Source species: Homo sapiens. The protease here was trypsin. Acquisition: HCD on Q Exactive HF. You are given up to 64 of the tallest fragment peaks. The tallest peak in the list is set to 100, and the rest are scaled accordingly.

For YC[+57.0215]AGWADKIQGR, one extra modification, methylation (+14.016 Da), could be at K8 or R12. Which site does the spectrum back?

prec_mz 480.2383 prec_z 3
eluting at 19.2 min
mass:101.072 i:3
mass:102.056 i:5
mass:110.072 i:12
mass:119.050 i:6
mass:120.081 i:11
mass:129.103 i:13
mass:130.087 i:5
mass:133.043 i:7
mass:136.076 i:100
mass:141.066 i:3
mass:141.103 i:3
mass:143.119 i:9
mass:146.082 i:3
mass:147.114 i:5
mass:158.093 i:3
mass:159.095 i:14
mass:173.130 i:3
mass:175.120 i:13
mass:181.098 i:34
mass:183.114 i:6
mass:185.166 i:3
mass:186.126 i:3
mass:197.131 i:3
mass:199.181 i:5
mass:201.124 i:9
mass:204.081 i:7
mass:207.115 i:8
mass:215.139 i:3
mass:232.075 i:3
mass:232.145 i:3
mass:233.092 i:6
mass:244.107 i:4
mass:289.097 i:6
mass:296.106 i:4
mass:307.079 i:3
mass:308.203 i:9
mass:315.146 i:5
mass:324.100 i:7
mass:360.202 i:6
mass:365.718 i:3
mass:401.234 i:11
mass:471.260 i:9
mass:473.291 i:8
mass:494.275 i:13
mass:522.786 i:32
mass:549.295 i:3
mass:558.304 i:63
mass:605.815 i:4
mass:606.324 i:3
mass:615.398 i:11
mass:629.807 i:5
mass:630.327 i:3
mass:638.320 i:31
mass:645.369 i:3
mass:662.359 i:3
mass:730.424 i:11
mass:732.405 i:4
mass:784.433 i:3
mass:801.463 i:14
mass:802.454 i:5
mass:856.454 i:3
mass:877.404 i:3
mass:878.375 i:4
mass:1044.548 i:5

The fragment evidence, y1 at 175.120, y3 at 360.202 and y4 at 473.291, agrees with K8 but not with R12. YC[+57.0215]AGWADK[+14.0157]IQGR, modified at K8.

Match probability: 90%
Assignments:
imm. Q: 101.072
imm. C(cam): 133.043
imm. Y: 136.076
y1-NH3: 158.093
imm. W: 159.095
y1: 175.120
internal C[+57.0215]A-CO: 204.081
internal C[+57.0215]A: 232.075
y2: 232.145
internal GW: 244.107
internal C[+57.0215]AG: 289.097
a2: 296.106
y5++: 308.203
internal AGW: 315.146
b2: 324.100
y3: 360.202
y6++: 365.718
y7++: 401.234
y4: 473.291
y8++: 494.275
y9++: 522.786
y10-H2O++: 549.295
y10++: 558.304
y5: 615.398
y11-NH3++: 629.807
y11++: 638.320
y6: 730.424
y7-NH3: 784.433
y7: 801.463